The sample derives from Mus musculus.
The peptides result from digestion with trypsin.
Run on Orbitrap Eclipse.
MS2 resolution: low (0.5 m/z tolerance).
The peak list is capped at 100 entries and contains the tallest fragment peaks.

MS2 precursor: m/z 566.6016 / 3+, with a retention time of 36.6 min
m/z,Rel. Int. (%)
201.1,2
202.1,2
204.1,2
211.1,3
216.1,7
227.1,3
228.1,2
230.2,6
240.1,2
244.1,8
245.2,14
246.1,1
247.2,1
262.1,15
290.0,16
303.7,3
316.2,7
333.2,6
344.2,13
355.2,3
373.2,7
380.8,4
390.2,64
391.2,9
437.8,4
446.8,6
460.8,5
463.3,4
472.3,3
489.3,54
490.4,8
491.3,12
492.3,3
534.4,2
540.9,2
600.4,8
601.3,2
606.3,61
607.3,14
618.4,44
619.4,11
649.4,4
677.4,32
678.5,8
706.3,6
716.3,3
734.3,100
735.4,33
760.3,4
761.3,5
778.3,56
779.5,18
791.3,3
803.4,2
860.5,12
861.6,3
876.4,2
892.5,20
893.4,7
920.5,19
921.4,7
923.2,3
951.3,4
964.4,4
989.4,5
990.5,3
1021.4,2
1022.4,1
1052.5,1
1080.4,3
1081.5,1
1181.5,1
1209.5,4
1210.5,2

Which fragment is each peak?
262.1 -> y2 | 333.2 -> y3 | 390.2 -> y4 | 489.3 -> y5 | 618.4 -> y6 | 778.3 -> y7 | 964.4 -> y8 | 1021.4 -> y9 | 344.2 -> b1 | 491.3 -> b2 | 606.3 -> b3 | 677.4 -> b4 | 734.3 -> b5 | 920.5 -> b6 | 460.8 -> b6^2 | 1080.4 -> b7 | 1209.5 -> b8 | 244.1 -> y2-H2O | 373.2 -> y4-NH3 | 472.3 -> y5-NH3 | 600.4 -> y6-H2O | 761.3 -> y7-NH3 | 716.3 -> b5-H2O | 463.3 -> a2 | 649.4 -> a4 | 706.3 -> a5 | 892.5 -> a6 | 245.2 -> y2-NH3 or y5^2 | 391.2 -> y4 isotope | 490.4 -> y5 isotope | 492.3 -> b2 isotope | 607.3 -> b3 isotope | 619.4 -> y6 isotope | 678.5 -> b4 isotope | 735.4 -> b5 isotope | 779.5 -> y7 isotope | 921.4 -> b6 isotope | 1022.4 -> y9 isotope | 1081.5 -> b7 isotope | 1210.5 -> b8 isotope

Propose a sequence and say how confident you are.
  [TMT6plex]-NFDAGWC[Carbamidomethyl]EVGASR, probability 0.99